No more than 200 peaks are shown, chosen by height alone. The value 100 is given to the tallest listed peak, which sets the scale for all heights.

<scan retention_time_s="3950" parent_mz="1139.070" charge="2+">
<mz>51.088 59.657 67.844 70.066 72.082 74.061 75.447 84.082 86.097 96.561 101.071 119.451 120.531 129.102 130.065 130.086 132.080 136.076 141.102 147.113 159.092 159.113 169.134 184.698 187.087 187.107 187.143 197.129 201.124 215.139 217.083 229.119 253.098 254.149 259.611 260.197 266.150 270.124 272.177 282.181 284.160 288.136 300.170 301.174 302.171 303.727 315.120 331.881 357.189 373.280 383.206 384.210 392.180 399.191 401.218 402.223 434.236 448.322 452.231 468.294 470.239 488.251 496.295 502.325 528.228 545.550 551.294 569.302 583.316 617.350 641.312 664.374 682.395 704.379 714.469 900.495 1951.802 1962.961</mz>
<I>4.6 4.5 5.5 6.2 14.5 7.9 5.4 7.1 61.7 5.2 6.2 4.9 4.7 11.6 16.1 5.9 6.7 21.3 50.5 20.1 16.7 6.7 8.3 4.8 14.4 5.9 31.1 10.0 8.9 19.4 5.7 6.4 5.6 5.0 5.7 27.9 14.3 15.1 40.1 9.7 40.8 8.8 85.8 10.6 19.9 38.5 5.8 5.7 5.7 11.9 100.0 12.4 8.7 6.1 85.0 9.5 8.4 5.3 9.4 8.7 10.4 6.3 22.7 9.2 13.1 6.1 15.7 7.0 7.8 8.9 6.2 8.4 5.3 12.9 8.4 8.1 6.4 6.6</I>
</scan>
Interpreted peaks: y1 +K = 147.113, y2 +L = 260.197, y3 +I = 373.280, y4 +E = 502.325, y5 +D = 617.350, y6 +S = 704.379, y8 +PV = 900.495, b2 +LW = 300.170, b3 +T = 401.218, y1-18 = 129.102, y1-17 = 130.086, b3-18 = 383.206, b4-18 = 496.295, b5-18 = 583.316, b6-18 = 682.395, a2 = 272.177, internal SV-28 = 159.113, internal PV-28 = 169.134, internal SV = 187.107, internal TI-28 = 187.143, internal PV = 197.129, internal IS = 201.124, internal TI = 215.139, internal DT = 217.083, internal PVS-18 = 266.150, internal WT-18 = 270.124, internal PVS = 284.160, internal WT = 288.136, internal TIS = 302.171, internal WTIS = 488.251, internal PVSDE = 528.228, internal PVSDEI = 641.312, imm P = 70.066, imm V = 72.082, imm T = 74.061, imm K-17 = 84.082, imm L/I = 86.097, imm Q = 101.071, imm W = 159.092, b2 M+1 = 301.174, b3-18 M+1 = 384.210, b3 M+1 = 402.223
Sequence: LWTISVDTSQDMPVSDEILK
Conf.: 0.90
Next best: n/a
PTMs: none | Formula: C100H161N23O35S | Intensity explained: 70% | Bonds covered: 9 of 19 | Protein match: Isoleucine--tRNA ligase (ileS, A0A3F3H804) | Protein positions: 622-641 | Order taken from the database: L1-W2, I4-M12, P13-V14

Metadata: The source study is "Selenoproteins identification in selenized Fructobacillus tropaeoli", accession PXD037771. Sample source (organism): Fructobacillus tropaeoli. Experimental condition: strain: CRL 2034; material: cell-free extract; medium: MRSf; time: 24 h growth; extract: size-exclusion chromatography selenium peak fraction, trypsin digest. Protease used: trypsin. The instrument was Q Exactive HF, and the fragmentation method was HCD.